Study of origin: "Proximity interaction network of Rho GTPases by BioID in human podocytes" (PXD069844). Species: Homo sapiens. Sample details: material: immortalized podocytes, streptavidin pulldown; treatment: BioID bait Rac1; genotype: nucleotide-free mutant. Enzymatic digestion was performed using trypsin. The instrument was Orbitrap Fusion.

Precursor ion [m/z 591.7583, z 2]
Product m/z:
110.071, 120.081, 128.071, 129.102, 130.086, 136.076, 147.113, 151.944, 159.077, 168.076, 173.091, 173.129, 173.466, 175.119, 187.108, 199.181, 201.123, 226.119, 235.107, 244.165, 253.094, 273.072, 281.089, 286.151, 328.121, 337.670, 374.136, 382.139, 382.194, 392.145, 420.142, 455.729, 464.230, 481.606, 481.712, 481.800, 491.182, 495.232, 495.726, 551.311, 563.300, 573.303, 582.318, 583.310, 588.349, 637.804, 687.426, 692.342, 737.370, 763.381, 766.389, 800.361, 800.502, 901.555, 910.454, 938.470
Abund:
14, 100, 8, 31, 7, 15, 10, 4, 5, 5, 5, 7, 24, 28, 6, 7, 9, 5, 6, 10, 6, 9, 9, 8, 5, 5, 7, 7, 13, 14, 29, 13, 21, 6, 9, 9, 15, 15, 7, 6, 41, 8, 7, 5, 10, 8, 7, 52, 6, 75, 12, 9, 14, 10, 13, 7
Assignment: (fo)-EDFAEVC(cm)KR
Posterior probability: 0.90
Modified residues: formylation on the N-terminus and carboxymethylation on C7; Elemental formula: C49H75N13O19S; Theoretical neutral mass: 1181.5023 Da; Precursor error: -0.2 ppm; Explained intensity: 54%; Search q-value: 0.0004; Protein: Multiple myeloma tumor-associated protein 2 (MMTAG2, Q9BU76); Position in protein: 97-105; Measured neutral mass: 1181.502 Da; Order taken from the database: E1-D2, C7-K8
Peak identities:
imm. F	120.081
y6	763.381
y5	692.342
y4	563.300
b3	420.142
y1	175.119
y3	464.230
b4	491.182
a3	392.145
y7	910.454
y7 2+	455.729
y6 2+	382.194
b2	273.072
y5-H2O 2+	337.670